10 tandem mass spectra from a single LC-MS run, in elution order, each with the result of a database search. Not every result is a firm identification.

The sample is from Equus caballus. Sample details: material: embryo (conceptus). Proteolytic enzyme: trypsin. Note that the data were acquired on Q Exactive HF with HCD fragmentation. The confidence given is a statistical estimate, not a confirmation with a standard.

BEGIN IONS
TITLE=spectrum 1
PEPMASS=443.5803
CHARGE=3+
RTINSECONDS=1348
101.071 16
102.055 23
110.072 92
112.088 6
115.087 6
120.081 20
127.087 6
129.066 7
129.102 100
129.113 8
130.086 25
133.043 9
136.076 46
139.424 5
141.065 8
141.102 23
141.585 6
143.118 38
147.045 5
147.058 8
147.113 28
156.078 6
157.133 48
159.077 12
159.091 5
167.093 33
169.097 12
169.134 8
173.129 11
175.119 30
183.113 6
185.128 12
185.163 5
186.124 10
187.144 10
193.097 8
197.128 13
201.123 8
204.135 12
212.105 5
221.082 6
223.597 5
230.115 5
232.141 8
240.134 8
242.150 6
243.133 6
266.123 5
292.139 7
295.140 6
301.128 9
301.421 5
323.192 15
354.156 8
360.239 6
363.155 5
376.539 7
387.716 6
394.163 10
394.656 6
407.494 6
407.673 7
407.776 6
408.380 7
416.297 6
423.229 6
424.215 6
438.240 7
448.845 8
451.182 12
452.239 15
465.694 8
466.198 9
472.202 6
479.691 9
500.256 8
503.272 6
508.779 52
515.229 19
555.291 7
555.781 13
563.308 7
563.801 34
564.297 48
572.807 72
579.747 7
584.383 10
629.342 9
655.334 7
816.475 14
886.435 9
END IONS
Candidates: {"ALQLEEERK[+57.0215]R": 0.45, "ALQLEEE[+57.0215]RKR": 0.20}
Annotated peaks under the best match: immonium Q 101.071 | immonium E 102.055 | immonium R-NH3 112.088 | immonium R 129.113 | a2 157.133 | y1 175.119 | b2 185.128 | y4 2+ 323.192 | y2 360.239 | y5 2+ 387.716 | y6 2+ 452.239 | y7-NH3 2+ 500.256 | y7 2+ 508.779 | y8-H2O 2+ 563.801 | y8-NH3 2+ 564.297 | y8 2+ 572.807 | y9 2+ 629.342 | y6-NH3 886.435

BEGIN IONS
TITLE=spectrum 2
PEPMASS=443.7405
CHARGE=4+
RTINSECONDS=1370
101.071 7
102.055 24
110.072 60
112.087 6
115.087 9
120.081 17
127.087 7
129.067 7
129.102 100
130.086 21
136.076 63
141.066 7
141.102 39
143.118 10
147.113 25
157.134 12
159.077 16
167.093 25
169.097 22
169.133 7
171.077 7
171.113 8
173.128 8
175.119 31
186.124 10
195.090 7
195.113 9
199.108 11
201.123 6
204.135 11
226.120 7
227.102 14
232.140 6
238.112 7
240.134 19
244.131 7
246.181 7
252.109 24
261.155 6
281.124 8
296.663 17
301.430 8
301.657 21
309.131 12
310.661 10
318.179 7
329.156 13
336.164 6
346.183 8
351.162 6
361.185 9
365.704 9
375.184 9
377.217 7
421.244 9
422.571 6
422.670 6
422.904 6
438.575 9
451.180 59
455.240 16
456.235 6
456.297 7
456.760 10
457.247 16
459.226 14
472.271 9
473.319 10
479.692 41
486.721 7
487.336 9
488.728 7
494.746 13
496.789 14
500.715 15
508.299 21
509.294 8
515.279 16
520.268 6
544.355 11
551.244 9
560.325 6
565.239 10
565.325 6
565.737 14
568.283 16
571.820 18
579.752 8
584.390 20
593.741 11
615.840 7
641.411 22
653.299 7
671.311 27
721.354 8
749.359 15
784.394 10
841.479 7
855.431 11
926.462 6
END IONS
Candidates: {"[+57.0215]-HNSEKPPEPVKPEVK": 0.15, "HNSE[+57.0215]KPPEPVKPEVK": 0.10, "H[+57.0215]NSEKPPEPVKPEVK": 0.10}
Annotated peaks under the best match: immonium E 102.055 | immonium H 110.072 | y1-H2O 129.102 | y1-NH3 130.086 | y1 147.113 | a1 167.093 | b1 195.090 | y2 246.181 | b2 309.131 | y4 472.271 | b8 2+ 488.728 | y10 2+ 560.325 | b5 653.299

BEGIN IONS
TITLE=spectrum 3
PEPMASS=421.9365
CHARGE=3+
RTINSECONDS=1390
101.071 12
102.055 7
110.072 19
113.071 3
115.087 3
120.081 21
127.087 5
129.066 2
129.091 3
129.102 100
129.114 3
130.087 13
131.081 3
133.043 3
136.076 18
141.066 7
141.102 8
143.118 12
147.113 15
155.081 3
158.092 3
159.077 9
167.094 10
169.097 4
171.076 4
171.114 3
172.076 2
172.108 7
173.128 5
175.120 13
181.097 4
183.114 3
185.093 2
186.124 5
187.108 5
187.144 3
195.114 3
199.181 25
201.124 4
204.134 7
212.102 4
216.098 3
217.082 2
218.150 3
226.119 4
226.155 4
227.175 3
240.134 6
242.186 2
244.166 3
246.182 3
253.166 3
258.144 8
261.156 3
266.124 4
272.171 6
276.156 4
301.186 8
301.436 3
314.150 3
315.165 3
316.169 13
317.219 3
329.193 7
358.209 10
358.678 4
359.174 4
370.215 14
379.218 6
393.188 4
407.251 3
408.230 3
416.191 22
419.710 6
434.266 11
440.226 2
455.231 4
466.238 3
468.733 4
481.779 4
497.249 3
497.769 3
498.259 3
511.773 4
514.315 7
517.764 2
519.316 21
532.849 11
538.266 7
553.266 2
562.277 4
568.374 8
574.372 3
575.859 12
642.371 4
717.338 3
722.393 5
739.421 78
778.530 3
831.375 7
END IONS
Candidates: {"IIGLKPQGK[+57.0215]PR": 0.70}
Annotated peaks: immonium Q 101.071 | immonium R 129.114 | y1-NH3 158.092 | y1 175.120 | a2 199.181 | b2 227.175 | y2 272.171 | y6 2+ 370.215 | y7 2+ 434.266 | y4 514.315 | y9 2+ 519.316 | y10 2+ 575.859 | y5 642.371 | y6-NH3 722.393 | y6 739.421

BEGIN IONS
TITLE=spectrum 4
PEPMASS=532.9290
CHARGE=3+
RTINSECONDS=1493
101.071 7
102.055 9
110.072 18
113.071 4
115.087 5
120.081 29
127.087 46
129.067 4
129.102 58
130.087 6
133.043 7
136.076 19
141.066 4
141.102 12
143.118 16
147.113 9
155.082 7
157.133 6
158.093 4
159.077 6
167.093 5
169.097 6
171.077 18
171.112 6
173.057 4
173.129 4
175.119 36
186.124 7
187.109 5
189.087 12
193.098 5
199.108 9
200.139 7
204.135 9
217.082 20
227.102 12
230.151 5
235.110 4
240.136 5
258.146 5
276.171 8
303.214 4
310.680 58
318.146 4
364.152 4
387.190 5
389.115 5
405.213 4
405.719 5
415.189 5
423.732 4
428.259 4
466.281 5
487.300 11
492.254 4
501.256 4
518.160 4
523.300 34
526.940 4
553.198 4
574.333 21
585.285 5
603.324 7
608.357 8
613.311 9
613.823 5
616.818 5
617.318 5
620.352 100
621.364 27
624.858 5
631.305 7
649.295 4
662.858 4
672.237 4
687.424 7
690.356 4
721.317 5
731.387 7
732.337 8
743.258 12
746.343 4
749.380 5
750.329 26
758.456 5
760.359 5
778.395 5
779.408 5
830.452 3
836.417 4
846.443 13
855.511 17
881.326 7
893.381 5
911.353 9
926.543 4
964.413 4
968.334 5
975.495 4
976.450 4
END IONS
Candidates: {"TDFKEEPEPGYKR at M+1": 0.99}
Monoisotopic mass: 1594.7627 Da
Annotated peaks: immonium E 102.055 | immonium F 120.081 | immonium Y 136.076 | y1-NH3 158.093 | y1 175.119 | a2 189.087 | b2 217.082 | y2 303.214 | y5 2+ 310.680 | internal PGY 318.146 | b3 364.152 | internal KEE 387.190 | internal FKE 405.213 | b7-H2O 2+ 415.189 | y7 2+ 423.732 | y3 466.281 | b4 492.254 | y4 523.300 | y5-NH3 603.324 | y10 2+ 616.818 | y10 2+ isotope 617.318 | y5 620.352 | y11 2+ 690.356 | y6-H2O 731.387 | y6 749.380 | b6 750.329 | y7 846.443 | y8 975.495

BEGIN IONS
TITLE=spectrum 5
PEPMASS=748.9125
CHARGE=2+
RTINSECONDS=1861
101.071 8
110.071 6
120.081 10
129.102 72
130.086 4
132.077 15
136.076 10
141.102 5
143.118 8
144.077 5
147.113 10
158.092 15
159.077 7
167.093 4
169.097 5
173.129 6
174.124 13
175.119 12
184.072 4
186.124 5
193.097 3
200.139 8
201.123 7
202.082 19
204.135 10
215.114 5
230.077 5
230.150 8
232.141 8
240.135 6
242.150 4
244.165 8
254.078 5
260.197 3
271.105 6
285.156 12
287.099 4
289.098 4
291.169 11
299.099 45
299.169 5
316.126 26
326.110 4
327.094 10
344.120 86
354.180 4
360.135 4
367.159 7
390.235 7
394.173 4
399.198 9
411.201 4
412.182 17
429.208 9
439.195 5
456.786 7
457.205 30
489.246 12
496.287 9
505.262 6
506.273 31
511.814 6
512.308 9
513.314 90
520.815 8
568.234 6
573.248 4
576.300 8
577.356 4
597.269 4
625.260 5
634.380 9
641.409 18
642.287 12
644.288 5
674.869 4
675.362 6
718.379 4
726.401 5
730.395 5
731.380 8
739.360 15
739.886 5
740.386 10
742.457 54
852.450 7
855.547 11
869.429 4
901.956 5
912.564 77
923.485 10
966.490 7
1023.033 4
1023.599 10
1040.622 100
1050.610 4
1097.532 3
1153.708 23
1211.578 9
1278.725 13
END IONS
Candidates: {"GGDNIQVAVVPKD[+57.0215]K": 0.25, "GGDNIQVAVVPK[+57.0215]DK": 0.10}
Annotated peaks under the best match: immonium Q 101.071 | y1-H2O 129.102 | y1-NH3 130.086 | y1 147.113 | a3 202.082 | b3 230.077 | b4-H2O 326.110 | b4-NH3 327.094 | b4 344.120 | b5-H2O 439.195 | y8 2+ 456.786 | b5 457.205 | y9-H2O 2+ 511.814 | y9-NH3 2+ 512.308 | y9 2+ 520.815 | b6-NH3 568.234 | y10 2+ 577.356 | y11 2+ 634.380 | y6 742.457 | y8 912.564 | y9-NH3 1023.599 | y9 1040.622 | y10 1153.708

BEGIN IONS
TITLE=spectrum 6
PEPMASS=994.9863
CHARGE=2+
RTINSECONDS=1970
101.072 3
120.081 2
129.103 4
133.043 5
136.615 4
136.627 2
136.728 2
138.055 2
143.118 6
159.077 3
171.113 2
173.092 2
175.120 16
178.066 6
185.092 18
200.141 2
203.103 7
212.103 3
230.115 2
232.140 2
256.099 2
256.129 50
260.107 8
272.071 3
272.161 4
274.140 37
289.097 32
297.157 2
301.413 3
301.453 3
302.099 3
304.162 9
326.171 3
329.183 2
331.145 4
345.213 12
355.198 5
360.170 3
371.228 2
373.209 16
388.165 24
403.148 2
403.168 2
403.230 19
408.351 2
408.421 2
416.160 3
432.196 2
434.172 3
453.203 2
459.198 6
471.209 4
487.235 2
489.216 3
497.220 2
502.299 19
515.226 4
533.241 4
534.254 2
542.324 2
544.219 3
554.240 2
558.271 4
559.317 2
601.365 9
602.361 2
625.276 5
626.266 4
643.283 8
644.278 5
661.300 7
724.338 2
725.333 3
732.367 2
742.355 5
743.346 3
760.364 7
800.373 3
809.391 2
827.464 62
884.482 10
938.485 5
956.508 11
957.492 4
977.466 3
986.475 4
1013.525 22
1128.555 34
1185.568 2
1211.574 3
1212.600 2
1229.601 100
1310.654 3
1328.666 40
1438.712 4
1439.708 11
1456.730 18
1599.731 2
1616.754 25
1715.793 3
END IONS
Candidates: {"TTAVC[+57.0215]QVTD[+57.0215]EPEVVVER": 0.60, "TTAVC[+57.0215]QVTDE[+57.0215]PEVVVER": 0.15}
Annotated peaks under the best match: immonium Q 101.072 | immonium C(cam) 133.043 | internal AV-CO 143.118 | internal AV 171.113 | internal TA 173.092 | y1 175.120 | b2-H2O 185.092 | b2 203.103 | b3-H2O 256.129 | internal VC[+57.0215] 260.107 | internal TAV 272.161 | b3 274.140 | internal C[+57.0215]Q 289.097 | internal D[+57.0215]E 302.099 | y2 304.162 | internal PEV 326.171 | internal QVT 329.183 | internal AVC[+57.0215] 331.145 | a4 345.213 | b4-H2O 355.198 | b4 373.209 | internal VC[+57.0215]Q 388.165 | internal TD[+57.0215]E 403.148 | y3 403.230 | internal VC[+57.0215]QV 487.235 | internal C[+57.0215]QVT 489.216 | y4 502.299 | b5-H2O 515.226 | b5 533.241 | y5 601.365 | b6-H2O 643.283 | b6-NH3 644.278 | b6 661.300 | a7 732.367 | b7-H2O 742.355 | b7-NH3 743.346 | b7 760.364 | y13-NH3 2+ 800.373 | y7 827.464 | y8 956.508 | precursor-NH3 2+ 986.475 | y9 1128.555 | y10 1229.601 | y11-H2O 1310.654 | y11 1328.666 | y12-H2O 1438.712 | y12-NH3 1439.708 | y12 1456.730 | y13-NH3 1599.731 | y13 1616.754

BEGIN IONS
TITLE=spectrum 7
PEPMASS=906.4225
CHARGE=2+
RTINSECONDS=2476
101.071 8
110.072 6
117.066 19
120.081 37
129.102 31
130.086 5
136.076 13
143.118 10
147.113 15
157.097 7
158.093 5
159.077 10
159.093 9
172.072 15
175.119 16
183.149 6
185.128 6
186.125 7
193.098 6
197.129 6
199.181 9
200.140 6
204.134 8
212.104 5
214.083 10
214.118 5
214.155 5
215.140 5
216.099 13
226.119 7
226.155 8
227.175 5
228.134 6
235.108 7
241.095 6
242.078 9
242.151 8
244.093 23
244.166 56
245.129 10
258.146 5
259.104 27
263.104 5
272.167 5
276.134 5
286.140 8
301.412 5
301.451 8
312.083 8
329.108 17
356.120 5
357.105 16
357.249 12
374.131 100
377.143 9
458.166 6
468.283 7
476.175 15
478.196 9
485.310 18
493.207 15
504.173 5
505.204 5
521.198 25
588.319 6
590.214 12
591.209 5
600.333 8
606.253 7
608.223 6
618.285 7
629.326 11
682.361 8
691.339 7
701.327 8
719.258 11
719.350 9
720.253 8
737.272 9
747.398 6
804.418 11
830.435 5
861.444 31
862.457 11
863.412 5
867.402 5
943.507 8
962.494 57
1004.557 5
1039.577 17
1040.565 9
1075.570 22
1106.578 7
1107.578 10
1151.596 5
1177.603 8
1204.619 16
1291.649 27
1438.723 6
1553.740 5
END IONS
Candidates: {"[+57.0215]-SNDFSEITGGFDQLPK": 0.55}
Annotated peaks: immonium Q 101.071 | a1 117.066 | immonium F 120.081 | y1-H2O 129.102 | y1-NH3 130.086 | y1 147.113 | internal TG 159.077 | internal IT-H2O 197.129 | internal QL-CO 214.155 | internal IT 215.140 | internal TGG 216.099 | y2-H2O 226.155 | internal FS 235.108 | b2-H2O 241.095 | b2-NH3 242.078 | internal QL 242.151 | internal DQ 244.093 | y2 244.166 | b2 259.104 | internal DF 263.104 | b3-H2O 356.120 | b3-NH3 357.105 | y3 357.249 | b3 374.131 | internal NDF 377.143 | y4-NH3 468.283 | y4 485.310 | a4 493.207 | b4-NH3 504.173 | b4 521.198 | b5-H2O 590.214 | b5-NH3 591.209 | y5 600.333 | b5 608.223 | b6-H2O 719.258 | b6-NH3 720.253 | b6 737.272 | y6 747.398 | y7 804.418 | y8 861.444 | y9 962.494 | y10 1075.570 | y11 1204.619 | y12 1291.649 | y13 1438.723 | y14 1553.740

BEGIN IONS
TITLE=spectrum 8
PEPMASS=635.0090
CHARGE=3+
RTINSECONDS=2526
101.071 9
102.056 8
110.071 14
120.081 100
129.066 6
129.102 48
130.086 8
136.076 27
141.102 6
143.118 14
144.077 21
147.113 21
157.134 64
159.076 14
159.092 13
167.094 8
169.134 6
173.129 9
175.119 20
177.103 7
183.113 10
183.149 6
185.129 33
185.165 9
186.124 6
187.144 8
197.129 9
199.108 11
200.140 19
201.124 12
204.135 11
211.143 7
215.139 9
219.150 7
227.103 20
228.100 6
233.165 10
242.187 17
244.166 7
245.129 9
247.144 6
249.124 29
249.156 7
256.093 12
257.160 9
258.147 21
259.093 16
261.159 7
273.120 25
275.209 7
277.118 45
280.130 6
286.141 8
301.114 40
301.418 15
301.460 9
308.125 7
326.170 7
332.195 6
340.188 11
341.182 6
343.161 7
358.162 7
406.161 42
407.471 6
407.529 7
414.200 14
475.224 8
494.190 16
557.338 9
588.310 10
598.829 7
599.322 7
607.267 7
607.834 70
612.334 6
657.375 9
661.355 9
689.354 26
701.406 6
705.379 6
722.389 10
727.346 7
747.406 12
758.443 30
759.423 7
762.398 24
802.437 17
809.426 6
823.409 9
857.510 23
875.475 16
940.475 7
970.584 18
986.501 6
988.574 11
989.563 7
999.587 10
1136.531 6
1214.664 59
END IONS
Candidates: {"ALFEEVPELLTE[+57.0215]AEKK": 0.35, "ALFEEVPELLTEAE[+57.0215]KK": 0.35}
Annotated peaks under the best match: immonium E 102.056 | immonium F 120.081 | y1-H2O 129.102 | y1-NH3 130.086 | y1 147.113 | a2 157.134 | b2 185.129 | y2 275.209 | internal EVP 326.170 | b3 332.195 | internal PEL 340.188 | internal EEV 358.162 | internal FEE 406.161 | y10-H2O 2+ 598.829 | y10-NH3 2+ 599.322 | y10 2+ 607.834 | y11 2+ 657.375 | y5 661.355 | b6 689.354 | y6 762.398 | y7 875.475 | y8 988.574 | y10 1214.664

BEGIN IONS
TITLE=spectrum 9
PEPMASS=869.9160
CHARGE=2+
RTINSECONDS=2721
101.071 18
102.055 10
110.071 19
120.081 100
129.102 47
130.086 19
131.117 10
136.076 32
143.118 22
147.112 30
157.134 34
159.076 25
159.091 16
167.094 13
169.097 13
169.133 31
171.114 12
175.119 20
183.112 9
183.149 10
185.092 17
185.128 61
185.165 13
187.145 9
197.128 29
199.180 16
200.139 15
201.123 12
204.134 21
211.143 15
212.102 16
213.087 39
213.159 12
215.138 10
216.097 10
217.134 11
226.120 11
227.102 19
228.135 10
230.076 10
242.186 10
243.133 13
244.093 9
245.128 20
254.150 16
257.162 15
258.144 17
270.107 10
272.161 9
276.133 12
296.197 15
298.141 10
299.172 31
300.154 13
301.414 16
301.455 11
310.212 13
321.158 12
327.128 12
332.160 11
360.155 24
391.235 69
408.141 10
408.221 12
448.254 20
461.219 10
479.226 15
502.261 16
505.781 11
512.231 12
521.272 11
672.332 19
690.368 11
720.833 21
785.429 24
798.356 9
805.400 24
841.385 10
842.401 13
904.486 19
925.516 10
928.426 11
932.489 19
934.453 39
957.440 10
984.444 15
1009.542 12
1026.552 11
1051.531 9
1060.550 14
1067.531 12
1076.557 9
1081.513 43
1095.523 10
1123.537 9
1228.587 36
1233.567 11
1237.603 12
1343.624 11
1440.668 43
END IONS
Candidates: {"IANPDFFED[+57.0215]LEPFK": 0.55, "IANPDFFEDLE[+57.0215]PFK": 0.10}
Annotated peaks under the best match: immonium E 102.055 | immonium F 120.081 | y1-H2O 129.102 | y1-NH3 130.086 | y1 147.112 | a2 157.134 | b2 185.128 | b3 299.172 | internal NPD 327.128 | internal PDF 360.155 | y3 391.235 | y4-H2O 502.261 | internal D[+57.0215]LEP 512.231 | y11 2+ 720.833 | b7 805.400 | y7 934.453 | y8 1081.513 | y9 1228.587 | y10 1343.624 | y11 1440.668

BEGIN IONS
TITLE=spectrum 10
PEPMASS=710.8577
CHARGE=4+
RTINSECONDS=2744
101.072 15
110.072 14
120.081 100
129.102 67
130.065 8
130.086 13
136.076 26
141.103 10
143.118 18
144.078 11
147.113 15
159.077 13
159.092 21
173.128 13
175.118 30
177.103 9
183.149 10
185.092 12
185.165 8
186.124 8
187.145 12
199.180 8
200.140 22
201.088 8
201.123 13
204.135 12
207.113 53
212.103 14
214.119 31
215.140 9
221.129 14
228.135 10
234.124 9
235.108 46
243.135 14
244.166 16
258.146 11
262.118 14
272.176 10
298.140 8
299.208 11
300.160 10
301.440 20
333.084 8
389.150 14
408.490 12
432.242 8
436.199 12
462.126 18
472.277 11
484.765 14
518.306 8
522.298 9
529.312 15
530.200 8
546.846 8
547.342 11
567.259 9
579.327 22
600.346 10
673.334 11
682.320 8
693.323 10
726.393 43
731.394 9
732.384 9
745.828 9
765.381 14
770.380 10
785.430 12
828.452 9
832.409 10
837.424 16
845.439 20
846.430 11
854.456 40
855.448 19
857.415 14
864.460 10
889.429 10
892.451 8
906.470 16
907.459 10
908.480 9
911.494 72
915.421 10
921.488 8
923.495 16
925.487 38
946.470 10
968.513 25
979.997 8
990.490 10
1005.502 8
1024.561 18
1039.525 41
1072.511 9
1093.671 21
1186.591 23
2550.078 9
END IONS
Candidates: {"KASLPESNYFLPGSQEGLRQDDFLK at M+1": 0.30, "KASLPESN[+0.9840]YFLPGSQEGLRQDDFLK": 0.15, "KASLPESNYFLPGSQ[+0.9840]EGLRQDDFLK": 0.10}
Annotated peaks under the best match: immonium Q 101.072 | immonium F 120.081 | y1-H2O 129.102 | y1-NH3 130.086 | immonium Y 136.076 | y1 147.113 | b2 200.140 | y3 2+ 204.135 | y4 522.298 | y6 765.381 | y7 921.488 | y16 2+ 925.487 | b9 990.490